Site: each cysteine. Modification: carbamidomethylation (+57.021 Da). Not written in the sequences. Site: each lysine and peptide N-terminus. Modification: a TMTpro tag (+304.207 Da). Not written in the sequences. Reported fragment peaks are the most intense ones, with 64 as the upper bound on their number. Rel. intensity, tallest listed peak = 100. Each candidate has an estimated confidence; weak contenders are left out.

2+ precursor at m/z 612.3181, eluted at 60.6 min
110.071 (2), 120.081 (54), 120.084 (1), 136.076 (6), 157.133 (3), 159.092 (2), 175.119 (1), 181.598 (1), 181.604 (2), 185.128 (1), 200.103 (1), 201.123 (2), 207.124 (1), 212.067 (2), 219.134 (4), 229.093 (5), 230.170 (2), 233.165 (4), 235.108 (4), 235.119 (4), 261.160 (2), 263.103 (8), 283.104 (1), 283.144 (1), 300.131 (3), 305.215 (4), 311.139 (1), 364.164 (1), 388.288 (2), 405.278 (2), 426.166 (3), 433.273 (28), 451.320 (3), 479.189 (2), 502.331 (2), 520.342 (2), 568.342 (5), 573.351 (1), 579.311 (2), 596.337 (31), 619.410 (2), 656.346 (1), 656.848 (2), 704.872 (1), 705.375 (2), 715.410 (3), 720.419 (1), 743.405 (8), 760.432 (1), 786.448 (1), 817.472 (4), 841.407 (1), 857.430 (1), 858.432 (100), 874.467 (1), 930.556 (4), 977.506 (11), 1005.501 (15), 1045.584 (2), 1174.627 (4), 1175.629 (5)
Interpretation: QYFDFLS (prob. 90%)
PTMs: only the fixed ones; Chemical formula: C53[13C]7H83N9[15N]2O16; Calculated mass: 1222.6195 Da; Share of listed intensity explained: 79%; Protein: Ornithine aminotransferase, mitochondrial (Oat, P29758); Location: 77-83
Assigned peaks:
110.071 2 ?
120.081 54 immonium F
120.084 1 ?
136.076 6 immonium Y
157.133 3 ?
159.092 2 ?
175.119 1 ?
181.598 1 ?
181.604 2 ?
185.128 1 ?
200.103 1 ?
201.123 2 y2-H2O
207.124 1 ?
212.067 2 ?
219.134 4 y2
229.093 5 ?
230.170 2 ?
233.165 4 FL-CO internal
235.108 4 FD-CO internal
235.119 4 ?
261.160 2 FL internal
263.103 8 FD internal
283.104 1 ?
283.144 1 YF-CO internal
300.131 3 ?
305.215 4 cleaved tag
311.139 1 YF internal
364.164 1 ?
388.288 2 ?
405.278 2 a1
426.166 3 YFD internal
433.273 28 b1
451.320 3 ?
479.189 2 ?
502.331 2 ?
520.342 2 ?
568.342 5 a2
573.351 1 ?
579.311 2 b2-NH3
596.337 31 b2
619.410 2 ?
656.346 1 ?
656.848 2 ?
704.872 1 ?
705.375 2 ?
715.410 3 a3
720.419 1 ?
743.405 8 b3
760.432 1 ?
786.448 1 ?
817.472 4 ?
841.407 1 b4-NH3
857.430 1 ?
858.432 100 b4
874.467 1 ?
930.556 4 ?
977.506 11 a5
1005.501 15 b5
1045.584 2 ?
1174.627 4 ?
1175.629 5 ?

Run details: The sample is from Mus musculus. Experimental condition: multiplex: pooled TMTpro-16plex channels of mixed experimental conditions. The digest was prepared with trypsin. Instrument and fragmentation method: Orbitrap Eclipse, HCD.